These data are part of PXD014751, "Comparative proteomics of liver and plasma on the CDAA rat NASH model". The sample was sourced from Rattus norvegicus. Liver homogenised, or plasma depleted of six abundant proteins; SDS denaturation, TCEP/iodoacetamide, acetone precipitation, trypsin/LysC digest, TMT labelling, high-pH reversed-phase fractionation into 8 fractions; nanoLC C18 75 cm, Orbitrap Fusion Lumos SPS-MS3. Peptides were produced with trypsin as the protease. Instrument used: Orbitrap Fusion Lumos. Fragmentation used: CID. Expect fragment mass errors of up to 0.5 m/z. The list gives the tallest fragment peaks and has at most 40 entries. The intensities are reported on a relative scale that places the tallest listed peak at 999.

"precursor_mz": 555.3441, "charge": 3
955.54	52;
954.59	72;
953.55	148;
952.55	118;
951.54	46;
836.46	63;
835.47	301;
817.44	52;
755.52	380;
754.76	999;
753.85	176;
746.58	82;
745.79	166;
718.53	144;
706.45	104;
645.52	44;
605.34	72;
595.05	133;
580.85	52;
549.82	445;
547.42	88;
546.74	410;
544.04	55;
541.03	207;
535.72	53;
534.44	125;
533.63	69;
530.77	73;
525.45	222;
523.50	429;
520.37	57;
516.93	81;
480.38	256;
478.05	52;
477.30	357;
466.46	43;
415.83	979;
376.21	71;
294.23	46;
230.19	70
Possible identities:
  (+229.16)-SSISEPTK(+229.16)K(+229.16) | 0.85
PTMs: a TMT 6/10/11-plex tag on the N-terminus, a TMT 6/10/11-plex tag on K8 and a TMT 6/10/11-plex tag on K9 | Chemical formula: C65[13C]12H133N14[15N]3O22 | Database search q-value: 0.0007 | Residues the ladder does not order: S1-S4, E5-P6, T7-K9
Assigned peaks: 415.83 b6++, 530.77 y5++